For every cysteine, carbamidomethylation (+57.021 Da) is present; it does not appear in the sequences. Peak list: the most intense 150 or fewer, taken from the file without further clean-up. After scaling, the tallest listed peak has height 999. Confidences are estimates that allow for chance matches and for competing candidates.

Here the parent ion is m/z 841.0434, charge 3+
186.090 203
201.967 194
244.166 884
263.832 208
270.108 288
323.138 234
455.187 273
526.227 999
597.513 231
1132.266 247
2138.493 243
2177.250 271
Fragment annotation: [(244.17, "y2"), (270.11, "b3"), (455.19, "b5"), (526.23, "b6"), (323.14, "b4-H2O")]
Top hit: (pyro)-QASANATASATEDQASDHTAQTHPK 0.60
Observed mass: 2520.108 Da

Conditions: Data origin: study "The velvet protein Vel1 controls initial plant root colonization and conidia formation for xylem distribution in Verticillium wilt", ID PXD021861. The sample under study is from Verticillium dahliae JR2. Sample details: strain: JR2; material: mycelium; medium: potato dextrose medium; time: 72 h growth; extract: GFP-Trap affinity pull-down. For digestion, trypsin was used. Analysis was carried out on Q Exactive HF. Peaks come from MaxQuant's processed lists, in which most multiply charged fragments are given as 1+.